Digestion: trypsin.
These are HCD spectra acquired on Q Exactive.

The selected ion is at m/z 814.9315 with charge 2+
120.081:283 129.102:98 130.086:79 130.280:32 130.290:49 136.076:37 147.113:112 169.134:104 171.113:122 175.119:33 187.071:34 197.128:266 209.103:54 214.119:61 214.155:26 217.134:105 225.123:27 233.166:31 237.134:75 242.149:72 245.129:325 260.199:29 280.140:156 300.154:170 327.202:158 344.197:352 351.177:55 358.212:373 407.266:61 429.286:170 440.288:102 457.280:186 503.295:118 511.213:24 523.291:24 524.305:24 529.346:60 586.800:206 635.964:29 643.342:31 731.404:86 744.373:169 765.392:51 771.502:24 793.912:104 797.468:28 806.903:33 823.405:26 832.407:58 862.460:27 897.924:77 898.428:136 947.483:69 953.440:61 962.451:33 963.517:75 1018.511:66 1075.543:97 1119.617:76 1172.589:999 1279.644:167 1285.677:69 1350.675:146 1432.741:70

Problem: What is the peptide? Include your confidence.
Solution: VPFLPGATDLDQLSR (confidence 0.90)

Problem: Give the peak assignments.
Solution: 175.119 is y1, 503.295 is y4, 731.404 is y6, 947.483 is y8, 1018.511 is y9, 1075.543 is y10, 1172.589 is y11, 586.800 is y11++, 1285.677 is y12, 643.342 is y12++, 1432.741 is y13, 765.392 is y14++, 197.128 is b2, 344.197 is b3, 457.280 is b4, 245.129 is y2-NH3, 358.212 is y3-NH3, 169.134 is a2, 429.286 is a4, 214.155 is QL-CO internal, 242.149 is QL internal, 120.081 is immonium F

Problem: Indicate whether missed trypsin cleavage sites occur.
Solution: It has none.